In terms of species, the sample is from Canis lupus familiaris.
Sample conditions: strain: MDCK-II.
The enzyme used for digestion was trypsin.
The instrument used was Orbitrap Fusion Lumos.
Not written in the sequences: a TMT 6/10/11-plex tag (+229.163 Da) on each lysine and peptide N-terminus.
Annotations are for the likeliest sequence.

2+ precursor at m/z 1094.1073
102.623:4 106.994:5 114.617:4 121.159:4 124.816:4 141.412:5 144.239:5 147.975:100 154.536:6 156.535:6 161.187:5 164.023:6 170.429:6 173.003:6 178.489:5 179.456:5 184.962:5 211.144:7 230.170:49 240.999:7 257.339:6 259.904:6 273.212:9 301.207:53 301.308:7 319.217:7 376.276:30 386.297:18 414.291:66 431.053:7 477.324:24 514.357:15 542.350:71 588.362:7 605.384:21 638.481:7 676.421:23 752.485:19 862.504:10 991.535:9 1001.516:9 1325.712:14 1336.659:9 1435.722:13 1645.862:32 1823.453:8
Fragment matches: 542.350 -> b3; 414.291 -> b2; 301.207 -> b1; 230.170 -> intact tag; 1645.862 -> y12; 376.276 -> y1; 477.324 -> y2; 676.421 -> y4; 605.384 -> y3; 752.485 -> b5; 386.297 -> a2; 514.357 -> a3; 1325.712 -> b10; 1435.722 -> y10; 862.504 -> y5; 1336.659 -> y9; 273.212 -> a1; 991.535 -> y6; 211.144 -> internal PI; 588.362 -> y3-NH3
Putative peptide: ALQPIVSEEEWAQTK
Chance of being right: 99%
Mods: only the fixed ones
Molecular formula: C93[13C]8H161N21[15N]2O30
Mass error: +0.5 ppm
Explained intensity: 67%
Bond coverage: 11 of 14
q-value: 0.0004
Protein: Carnitine O-acetyltransferase (CRAT, A0A8C0RE63)
Organism: Canis lupus
Neutral mass: 2186.200 Da
Order not fixed by the main ion series: P4-I5, S7-E9